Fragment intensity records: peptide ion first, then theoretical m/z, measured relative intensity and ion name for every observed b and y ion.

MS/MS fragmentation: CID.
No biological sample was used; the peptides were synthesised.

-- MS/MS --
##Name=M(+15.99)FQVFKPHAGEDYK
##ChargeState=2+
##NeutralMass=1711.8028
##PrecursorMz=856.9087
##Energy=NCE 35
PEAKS
295.11(0.05) b2;
310.18(0.25) y2;
410.19(0.01) y7++;
423.17(0.19) b3;
425.20(0.09) y3;
458.71(0.15) y8++;
516.26(0.04) b8++;
522.24(0.19) b4;
554.25(0.04) y4;
580.29(0.03) b10++;
596.29(0.03) y10++;
611.27(0.12) y5;
645.83(0.02) y11++;
669.31(0.22) b5;
682.30(0.16) y6;
702.32(0.40) b12++;
709.86(0.13) y12++;
783.86(0.18) b13++;
797.40(0.08) b6;
819.36(0.15) y7;
894.45(0.02) b7;
916.42(1.00) y8;
1031.51(0.07) b8;
1044.51(0.32) y9;
1102.55(0.17) b9;
1159.57(0.12) b10;
1191.58(0.50) y10;
1288.61(0.23) b11;
1290.65(0.24) y11;
1403.64(0.52) b12;
1418.71(0.03) y12;
1565.77(0.08) y13;
1566.70(0.04) b13

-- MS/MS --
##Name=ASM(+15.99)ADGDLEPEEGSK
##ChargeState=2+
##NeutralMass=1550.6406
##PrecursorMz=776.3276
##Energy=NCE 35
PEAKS
234.14(0.01) y2;
291.17(0.04) y3;
306.11(0.02) b3;
377.15(0.03) b4;
420.21(0.05) y4;
492.18(0.09) b5;
502.23(0.01) y9++;
549.20(0.03) b6;
549.25(0.03) y5;
588.26(0.01) y11++;
623.78(0.01) y12++;
646.30(1.00) y6;
664.22(0.09) b7;
697.29(0.13) y13++;
740.81(0.05) y14++;
888.43(0.32) y8;
906.35(0.48) b9;
1003.40(0.06) b10;
1003.46(0.06) y9;
1060.48(0.22) y10;
1132.45(0.03) b11;
1175.51(0.12) y11;
1246.54(0.10) y12;
1261.49(0.05) b12;
1318.51(0.01) b13;
1393.58(0.01) y13;
1405.54(0.01) b14

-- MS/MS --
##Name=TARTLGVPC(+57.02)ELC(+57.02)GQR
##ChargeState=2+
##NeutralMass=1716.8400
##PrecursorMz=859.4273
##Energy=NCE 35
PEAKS
303.18(0.02) y2;
329.19(0.12) b3;
350.21(0.01) b7++;
360.20(0.07) y3;
430.24(0.07) b4;
510.22(0.05) y8++;
520.23(0.07) y4;
543.27(0.10) b10++;
543.32(0.10) b5;
588.27(0.02) y10++;
600.35(0.17) b6;
633.31(0.50) y5;
695.33(0.10) y12++;
699.41(0.71) b7;
708.34(0.01) b13++;
762.36(0.07) y6;
772.37(0.04) b14++;
796.47(0.25) b8;
922.39(0.06) y7;
956.50(0.04) b9;
1019.44(1.00) y8;
1085.54(0.31) b10;
1118.51(0.08) y9;
1175.53(0.18) y10;
1198.62(0.08) b11;
1288.61(0.06) y11;
1358.66(0.03) b12;
1389.66(0.09) y12;
1415.68(0.01) b13;
1543.74(0.03) b14;
1545.76(0.15) y13;
1616.80(0.01) y14

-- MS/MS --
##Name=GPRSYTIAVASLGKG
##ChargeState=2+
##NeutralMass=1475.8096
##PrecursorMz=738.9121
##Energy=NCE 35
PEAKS
261.16(0.19) y3;
311.18(0.07) b3;
316.19(0.01) y7++;
351.71(0.01) y8++;
374.24(0.15) y4;
388.21(0.02) b7++;
398.21(0.03) b4;
408.25(0.03) y9++;
461.27(0.25) y5;
473.26(0.13) b9++;
508.78(0.16) b10++;
532.31(0.39) y6;
540.31(0.04) y11++;
552.30(0.18) b11++;
561.28(0.08) b5;
608.84(0.10) b12++;
631.38(0.22) y7;
637.35(0.07) b13++;
661.88(0.04) y13++;
662.33(0.13) b6;
701.40(0.66) b14++;
702.41(0.43) y8;
710.40(0.32) y14++;
775.41(0.32) b7;
815.50(0.07) y9;
846.45(0.56) b8;
916.55(0.07) y10;
945.52(1.00) b9;
1016.55(0.84) b10;
1079.61(0.03) y11;
1103.58(0.45) b11;
1166.64(0.05) y12;
1216.67(0.97) b12;
1273.69(0.81) b13;
1322.74(0.01) y13

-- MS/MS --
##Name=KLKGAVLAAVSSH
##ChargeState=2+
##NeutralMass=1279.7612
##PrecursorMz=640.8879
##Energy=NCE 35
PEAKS
242.19(0.12) b2;
243.11(0.13) y2;
286.15(0.01) y6++;
299.21(0.02) b6++;
330.14(0.29) y3;
370.28(0.21) b3;
391.27(0.01) b8++;
392.22(0.01) y8++;
426.79(0.02) b9++;
427.30(0.04) b4;
429.21(0.16) y4;
456.25(0.02) y10++;
476.32(0.04) b10++;
498.34(0.11) b5;
500.25(0.26) y5;
519.84(0.06) b11++;
520.30(1.00) y11++;
563.35(0.04) b12++;
571.28(0.31) y6;
576.84(0.35) y12++;
597.41(0.28) b6;
684.37(0.41) y7;
710.49(0.31) b7;
781.53(0.26) b8;
783.44(0.27) y8;
852.57(0.24) b9;
854.47(0.14) y9;
911.49(0.86) y10;
951.63(0.56) b10;
1038.67(0.26) b11;
1039.59(0.43) y11;
1125.70(0.46) b12;
1152.67(0.12) y12

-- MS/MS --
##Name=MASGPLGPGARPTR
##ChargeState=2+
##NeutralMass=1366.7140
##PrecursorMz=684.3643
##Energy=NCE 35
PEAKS
203.08(0.05) b2;
276.17(0.05) y2;
290.12(0.09) b3;
347.14(0.04) b4;
373.22(0.83) y3;
377.72(0.11) y7++;
406.23(0.24) y8++;
444.19(0.06) b5;
498.26(0.01) b11++;
511.30(0.42) y10++;
529.32(0.19) y4;
539.81(0.66) y11++;
546.78(0.02) b12++;
557.28(0.15) b6;
583.33(0.87) y12++;
597.31(0.17) b13++;
600.36(0.06) y5;
614.30(0.14) b7;
618.84(0.29) y13++;
657.38(0.17) y6;
711.35(0.02) b8;
754.43(0.25) y7;
768.37(0.06) b9;
811.45(0.27) y8;
839.41(0.09) b10;
924.54(0.06) y9;
995.51(1.00) b11;
1021.59(0.12) y10;
1078.61(0.03) y11;
1092.56(0.02) b12;
1165.64(0.16) y12;
1193.61(0.47) b13;
1236.68(0.01) y13

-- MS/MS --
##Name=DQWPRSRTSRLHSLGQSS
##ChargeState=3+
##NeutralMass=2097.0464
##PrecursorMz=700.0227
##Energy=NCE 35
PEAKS
244.09(0.27) b2;
321.14(0.04) y3;
342.17(0.06) b5++;
358.17(0.04) y7++;
378.16(0.06) y4;
430.17(0.14) b3;
463.73(0.47) b7++;
491.25(0.08) y5;
492.76(0.29) y9++;
514.26(0.18) b8++;
527.22(0.40) b4;
536.28(0.29) y10++;
557.77(0.52) b9++;
578.28(0.60) y6;
586.80(0.39) y11++;
683.33(1.00) b5;
692.37(0.19) b11++;
708.37(0.30) y13++;
715.34(0.27) y7;
760.90(0.48) b12++;
770.36(0.17) b6;
786.42(0.22) y14++;
804.41(0.29) b13++;
828.42(0.32) y8;
834.95(0.71) y15++;
889.46(0.35) b15++;
926.46(0.16) b7;
927.99(0.34) y16++;
953.49(0.32) b16++;
984.52(0.15) y9;
997.01(0.14) b17++;
1027.51(0.06) b8;
1071.55(0.17) y10;
1114.54(0.05) b9;
1172.60(0.22) y11;
1270.64(0.02) b10;
1328.70(0.01) y12

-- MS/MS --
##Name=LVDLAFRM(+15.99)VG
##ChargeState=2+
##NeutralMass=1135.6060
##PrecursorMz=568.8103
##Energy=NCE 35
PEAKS
175.11(0.02) y2;
213.16(0.08) b2;
313.16(0.01) y5++;
322.14(0.03) y3;
328.19(0.13) b3;
348.68(0.01) y6++;
405.22(0.01) y7++;
441.27(0.09) b4;
462.73(0.02) y8++;
478.24(0.16) y4;
481.76(0.60) b8++;
512.27(0.22) y9++;
512.31(0.22) b5;
531.29(1.00) b9++;
625.31(0.44) y5;
659.38(0.09) b6;
696.35(0.30) y6;
809.43(0.09) y7;
815.48(0.09) b7;
924.46(0.40) y8;
962.51(0.23) b8;
1023.53(0.01) y9

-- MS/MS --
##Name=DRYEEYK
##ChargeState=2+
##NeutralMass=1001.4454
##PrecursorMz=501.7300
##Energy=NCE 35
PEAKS
147.11(0.03) y1;
272.14(0.04) b2;
310.18(0.63) y2;
366.17(0.01) y5++;
428.68(0.02) b6++;
435.20(0.02) b3;
439.22(0.07) y3;
444.22(0.44) y6++;
564.24(0.11) b4;
568.26(0.01) y4;
693.28(1.00) b5;
731.32(0.05) y5;
856.35(0.26) b6

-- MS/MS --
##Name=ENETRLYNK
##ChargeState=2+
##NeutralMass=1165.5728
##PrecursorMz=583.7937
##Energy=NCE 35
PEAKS
244.09(0.19) b2;
261.16(0.22) y2;
269.16(0.02) y4++;
347.21(0.05) y5++;
372.19(0.04) b6++;
373.14(0.05) b3;
397.73(0.21) y6++;
424.22(0.11) y3;
453.72(0.11) b7++;
462.25(0.24) y7++;
474.18(0.08) b4;
519.27(1.00) y8++;
537.30(0.21) y4;
630.28(0.10) b5;
693.40(0.08) y5;
743.37(0.25) b6;
794.45(0.20) y6;
906.43(0.58) b7;
923.49(0.13) y7;
1020.47(0.35) b8;
1037.54(0.10) y8

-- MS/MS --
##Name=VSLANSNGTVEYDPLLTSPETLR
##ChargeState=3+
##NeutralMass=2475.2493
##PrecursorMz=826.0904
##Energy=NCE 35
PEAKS
259.65(0.01) y4++;
288.20(0.01) y2;
300.19(0.04) b3;
308.18(0.03) y5++;
371.23(0.08) b4;
389.25(0.04) y3;
485.27(0.08) b5;
515.30(0.02) y9++;
563.83(0.20) y10++;
572.30(0.10) b6;
615.35(0.26) y5;
621.34(0.04) y11++;
686.35(0.12) b7;
702.38(0.18) y6;
702.87(0.18) y12++;
743.37(0.06) b8;
767.39(0.17) y13++;
803.43(0.39) y7;
816.93(1.00) y14++;
844.42(0.04) b9;
867.45(0.03) y15++;
895.96(0.05) y16++;
916.51(0.17) y8;
952.98(0.13) y17++;
996.50(0.12) y18++;
1029.59(0.05) y9;
1053.52(0.09) y19++;
1072.53(0.16) b11;
1089.04(0.09) y20++;
1126.65(0.12) y10;
1145.58(0.06) y21++;
1189.10(0.03) y22++;
1235.59(0.08) b12;
1241.67(0.03) y11;
1350.62(0.34) b13;
1560.75(0.03) b15